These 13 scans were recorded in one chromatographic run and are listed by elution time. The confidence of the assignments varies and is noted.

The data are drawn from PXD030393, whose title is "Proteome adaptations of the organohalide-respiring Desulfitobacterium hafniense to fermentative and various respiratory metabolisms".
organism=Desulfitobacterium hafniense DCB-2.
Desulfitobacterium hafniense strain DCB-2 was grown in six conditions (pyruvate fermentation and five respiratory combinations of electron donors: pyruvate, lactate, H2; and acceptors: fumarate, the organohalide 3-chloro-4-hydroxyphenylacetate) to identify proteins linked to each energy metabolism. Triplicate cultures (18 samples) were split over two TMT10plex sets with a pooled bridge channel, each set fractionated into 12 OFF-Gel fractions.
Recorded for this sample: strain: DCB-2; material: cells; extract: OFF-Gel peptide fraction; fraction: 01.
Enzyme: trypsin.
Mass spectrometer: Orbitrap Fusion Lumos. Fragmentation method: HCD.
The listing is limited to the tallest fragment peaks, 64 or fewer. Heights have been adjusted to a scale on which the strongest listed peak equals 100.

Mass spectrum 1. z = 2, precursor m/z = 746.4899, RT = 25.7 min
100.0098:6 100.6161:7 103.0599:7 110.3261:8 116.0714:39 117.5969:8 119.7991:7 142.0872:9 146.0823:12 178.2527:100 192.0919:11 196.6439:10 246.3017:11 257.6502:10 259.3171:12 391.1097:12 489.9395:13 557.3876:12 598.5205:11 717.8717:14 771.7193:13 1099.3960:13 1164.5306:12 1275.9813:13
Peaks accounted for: -
Possible sequences: unidentified

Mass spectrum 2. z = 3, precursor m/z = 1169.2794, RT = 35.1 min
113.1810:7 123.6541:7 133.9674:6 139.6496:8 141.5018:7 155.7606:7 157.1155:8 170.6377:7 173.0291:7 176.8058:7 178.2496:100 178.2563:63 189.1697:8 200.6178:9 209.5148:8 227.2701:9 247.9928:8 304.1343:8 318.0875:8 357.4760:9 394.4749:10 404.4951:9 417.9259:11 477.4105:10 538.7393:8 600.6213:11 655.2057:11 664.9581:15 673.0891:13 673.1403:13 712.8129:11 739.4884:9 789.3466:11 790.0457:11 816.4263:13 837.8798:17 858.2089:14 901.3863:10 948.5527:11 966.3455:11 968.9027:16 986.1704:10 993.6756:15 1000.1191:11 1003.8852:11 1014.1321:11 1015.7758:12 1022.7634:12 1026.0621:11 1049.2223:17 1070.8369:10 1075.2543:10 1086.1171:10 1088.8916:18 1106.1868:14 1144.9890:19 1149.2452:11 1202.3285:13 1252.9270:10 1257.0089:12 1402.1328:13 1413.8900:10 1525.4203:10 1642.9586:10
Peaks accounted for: -
Possible sequences: unidentified

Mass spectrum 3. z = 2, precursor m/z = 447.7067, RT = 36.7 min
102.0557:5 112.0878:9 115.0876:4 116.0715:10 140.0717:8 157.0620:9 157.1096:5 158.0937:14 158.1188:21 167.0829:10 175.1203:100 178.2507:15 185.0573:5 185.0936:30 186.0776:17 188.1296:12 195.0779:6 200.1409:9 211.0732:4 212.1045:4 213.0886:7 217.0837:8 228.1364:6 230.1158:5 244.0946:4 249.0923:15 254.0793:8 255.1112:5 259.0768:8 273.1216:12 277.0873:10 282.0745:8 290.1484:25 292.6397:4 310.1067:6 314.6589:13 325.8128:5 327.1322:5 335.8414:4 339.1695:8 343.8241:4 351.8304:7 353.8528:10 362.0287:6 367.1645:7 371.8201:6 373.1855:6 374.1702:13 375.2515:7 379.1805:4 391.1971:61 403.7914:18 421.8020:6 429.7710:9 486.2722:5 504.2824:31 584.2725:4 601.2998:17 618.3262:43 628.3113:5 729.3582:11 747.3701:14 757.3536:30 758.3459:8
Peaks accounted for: -
Possible sequences: none found

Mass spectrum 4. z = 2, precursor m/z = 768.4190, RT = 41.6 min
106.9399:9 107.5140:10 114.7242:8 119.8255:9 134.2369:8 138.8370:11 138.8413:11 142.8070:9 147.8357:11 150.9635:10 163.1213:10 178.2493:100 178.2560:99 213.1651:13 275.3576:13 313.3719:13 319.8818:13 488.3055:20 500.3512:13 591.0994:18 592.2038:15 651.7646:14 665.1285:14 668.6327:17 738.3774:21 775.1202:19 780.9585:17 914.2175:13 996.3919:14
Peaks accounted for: -
Possible sequences: no peptide assigned

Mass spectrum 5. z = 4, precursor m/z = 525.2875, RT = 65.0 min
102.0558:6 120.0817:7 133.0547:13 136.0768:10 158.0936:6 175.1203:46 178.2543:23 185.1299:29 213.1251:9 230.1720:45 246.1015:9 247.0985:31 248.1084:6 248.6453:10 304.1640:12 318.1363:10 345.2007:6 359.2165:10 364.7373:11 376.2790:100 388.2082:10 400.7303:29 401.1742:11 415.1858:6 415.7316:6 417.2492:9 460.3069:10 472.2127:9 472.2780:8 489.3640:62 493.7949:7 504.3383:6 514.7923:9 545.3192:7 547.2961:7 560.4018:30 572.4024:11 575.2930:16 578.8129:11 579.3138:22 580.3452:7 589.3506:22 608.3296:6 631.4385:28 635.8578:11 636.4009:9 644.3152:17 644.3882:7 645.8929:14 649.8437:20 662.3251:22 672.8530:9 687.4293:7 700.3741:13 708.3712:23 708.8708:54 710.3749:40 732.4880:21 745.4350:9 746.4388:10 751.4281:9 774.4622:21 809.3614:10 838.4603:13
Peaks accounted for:
m/z 175.1203: y1 +R
m/z 304.1640: y2 +E
m/z 417.2492: y3 +I
m/z 649.8437: y11^2+
m/z 359.2165: b1 +[TMT6plex]-E
m/z 400.7303: b5^2+
m/z 158.0936: y1-17
m/z 102.0558: immonium E
m/z 230.1720: tag ion
Possible sequences:
1) [TMT6plex]-EGRLDPVVGREDEIER	70%

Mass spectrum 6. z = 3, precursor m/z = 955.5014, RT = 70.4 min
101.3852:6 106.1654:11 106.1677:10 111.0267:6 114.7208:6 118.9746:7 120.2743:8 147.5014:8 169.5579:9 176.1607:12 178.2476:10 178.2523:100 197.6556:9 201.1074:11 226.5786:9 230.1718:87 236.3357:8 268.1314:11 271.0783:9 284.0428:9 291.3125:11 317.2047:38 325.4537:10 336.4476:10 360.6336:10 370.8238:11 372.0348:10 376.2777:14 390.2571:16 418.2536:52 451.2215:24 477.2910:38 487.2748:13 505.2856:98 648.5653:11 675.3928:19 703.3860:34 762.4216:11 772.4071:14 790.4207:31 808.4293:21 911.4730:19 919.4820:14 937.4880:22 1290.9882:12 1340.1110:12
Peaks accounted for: -
Possible sequences: unknown

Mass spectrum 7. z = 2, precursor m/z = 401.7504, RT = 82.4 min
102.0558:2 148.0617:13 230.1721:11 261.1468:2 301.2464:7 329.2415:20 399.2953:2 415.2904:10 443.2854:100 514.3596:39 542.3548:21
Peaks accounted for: -
Possible sequences: not identified

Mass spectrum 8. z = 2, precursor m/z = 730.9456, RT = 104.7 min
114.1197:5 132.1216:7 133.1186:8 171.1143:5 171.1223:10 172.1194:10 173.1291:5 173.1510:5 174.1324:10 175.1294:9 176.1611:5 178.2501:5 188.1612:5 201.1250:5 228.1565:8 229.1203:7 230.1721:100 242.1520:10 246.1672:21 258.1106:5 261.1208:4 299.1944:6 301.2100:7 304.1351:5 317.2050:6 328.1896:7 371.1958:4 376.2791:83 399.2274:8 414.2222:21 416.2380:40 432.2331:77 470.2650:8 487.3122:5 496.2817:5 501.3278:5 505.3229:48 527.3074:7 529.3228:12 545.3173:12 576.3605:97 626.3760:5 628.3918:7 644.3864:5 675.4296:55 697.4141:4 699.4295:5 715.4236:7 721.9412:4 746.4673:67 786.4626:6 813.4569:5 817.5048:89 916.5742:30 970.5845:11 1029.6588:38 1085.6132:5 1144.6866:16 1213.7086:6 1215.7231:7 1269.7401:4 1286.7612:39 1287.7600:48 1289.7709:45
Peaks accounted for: -
Possible sequences: none found

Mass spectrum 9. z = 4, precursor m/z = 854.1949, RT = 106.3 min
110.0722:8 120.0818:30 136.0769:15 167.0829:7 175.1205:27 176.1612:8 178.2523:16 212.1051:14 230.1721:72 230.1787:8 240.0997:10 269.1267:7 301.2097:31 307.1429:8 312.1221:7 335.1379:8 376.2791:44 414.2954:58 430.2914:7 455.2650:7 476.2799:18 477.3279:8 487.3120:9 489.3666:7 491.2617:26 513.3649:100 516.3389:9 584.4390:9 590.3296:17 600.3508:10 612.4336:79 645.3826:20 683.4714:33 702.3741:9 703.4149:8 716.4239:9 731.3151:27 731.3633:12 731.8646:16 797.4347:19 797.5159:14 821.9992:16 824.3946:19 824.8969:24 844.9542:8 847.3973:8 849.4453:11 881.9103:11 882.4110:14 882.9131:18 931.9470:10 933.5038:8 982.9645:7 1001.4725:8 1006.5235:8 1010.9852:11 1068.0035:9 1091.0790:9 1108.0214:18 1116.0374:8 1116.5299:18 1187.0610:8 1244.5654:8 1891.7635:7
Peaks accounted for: -
Possible sequences: unidentified

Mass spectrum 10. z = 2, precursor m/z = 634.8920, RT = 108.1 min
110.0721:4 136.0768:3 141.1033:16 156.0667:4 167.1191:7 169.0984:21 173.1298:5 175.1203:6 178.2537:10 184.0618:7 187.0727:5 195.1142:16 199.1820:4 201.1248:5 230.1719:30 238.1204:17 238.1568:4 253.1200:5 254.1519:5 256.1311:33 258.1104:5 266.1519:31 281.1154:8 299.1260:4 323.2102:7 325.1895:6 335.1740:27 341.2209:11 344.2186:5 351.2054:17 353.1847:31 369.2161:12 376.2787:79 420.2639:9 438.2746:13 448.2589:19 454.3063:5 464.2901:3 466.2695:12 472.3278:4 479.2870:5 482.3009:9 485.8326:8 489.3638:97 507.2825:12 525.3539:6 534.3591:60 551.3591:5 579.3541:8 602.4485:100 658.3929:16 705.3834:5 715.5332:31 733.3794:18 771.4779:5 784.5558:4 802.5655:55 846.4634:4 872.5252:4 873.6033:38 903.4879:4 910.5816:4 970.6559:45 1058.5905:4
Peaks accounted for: -
Possible sequences: none found

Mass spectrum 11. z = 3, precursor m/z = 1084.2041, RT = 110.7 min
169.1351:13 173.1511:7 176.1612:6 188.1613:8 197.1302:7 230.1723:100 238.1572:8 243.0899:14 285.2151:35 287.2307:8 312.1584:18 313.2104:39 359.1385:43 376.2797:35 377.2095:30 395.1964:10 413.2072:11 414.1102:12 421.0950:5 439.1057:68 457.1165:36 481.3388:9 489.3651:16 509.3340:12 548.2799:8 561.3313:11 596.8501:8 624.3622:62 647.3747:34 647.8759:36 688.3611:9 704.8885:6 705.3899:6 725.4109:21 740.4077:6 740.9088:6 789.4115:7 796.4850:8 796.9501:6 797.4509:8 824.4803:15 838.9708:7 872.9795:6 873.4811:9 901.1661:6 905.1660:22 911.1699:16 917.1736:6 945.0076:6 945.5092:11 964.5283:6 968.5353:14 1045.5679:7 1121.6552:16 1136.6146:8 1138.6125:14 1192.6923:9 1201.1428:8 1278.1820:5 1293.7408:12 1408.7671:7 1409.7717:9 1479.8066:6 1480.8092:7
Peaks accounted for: -
Possible sequences: no reliable match

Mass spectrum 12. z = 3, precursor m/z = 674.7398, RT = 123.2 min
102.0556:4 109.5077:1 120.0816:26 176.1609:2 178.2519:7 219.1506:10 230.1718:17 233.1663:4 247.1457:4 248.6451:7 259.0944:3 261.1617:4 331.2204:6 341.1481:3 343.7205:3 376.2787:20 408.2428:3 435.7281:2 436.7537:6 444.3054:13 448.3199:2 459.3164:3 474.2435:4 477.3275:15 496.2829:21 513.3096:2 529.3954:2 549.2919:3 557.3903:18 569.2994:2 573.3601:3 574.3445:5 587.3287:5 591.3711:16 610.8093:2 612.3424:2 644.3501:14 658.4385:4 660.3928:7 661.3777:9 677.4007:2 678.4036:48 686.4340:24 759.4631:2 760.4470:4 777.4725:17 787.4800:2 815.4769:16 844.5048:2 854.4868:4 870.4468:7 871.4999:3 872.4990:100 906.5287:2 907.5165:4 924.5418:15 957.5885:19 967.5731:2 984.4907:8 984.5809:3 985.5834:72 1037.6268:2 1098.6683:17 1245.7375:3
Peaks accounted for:
m/z 376.2787: y1 +K[TMT6plex]
m/z 331.2204: b1 +[TMT6plex]-T
m/z 444.3054: b2 +L
m/z 557.3903: b3 +L
m/z 686.4340: b4 +E
m/z 529.3954: a3
m/z 658.4385: a4
m/z 102.0556: immonium E
m/z 230.1718: tag ion
Possible sequences:
1) [TMT6plex]-TLLEGK[TMT6plex]ASEMGAK[TMT6plex]	60%

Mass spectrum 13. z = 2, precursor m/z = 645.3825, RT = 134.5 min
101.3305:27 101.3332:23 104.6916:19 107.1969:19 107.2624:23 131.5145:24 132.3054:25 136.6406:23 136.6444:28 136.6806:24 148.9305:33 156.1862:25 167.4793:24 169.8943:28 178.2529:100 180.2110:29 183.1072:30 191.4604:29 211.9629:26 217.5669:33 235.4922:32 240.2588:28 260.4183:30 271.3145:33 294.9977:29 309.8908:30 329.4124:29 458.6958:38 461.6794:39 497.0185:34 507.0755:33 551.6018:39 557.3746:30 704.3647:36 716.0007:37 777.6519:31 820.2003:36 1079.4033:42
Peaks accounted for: -
Possible sequences: unidentified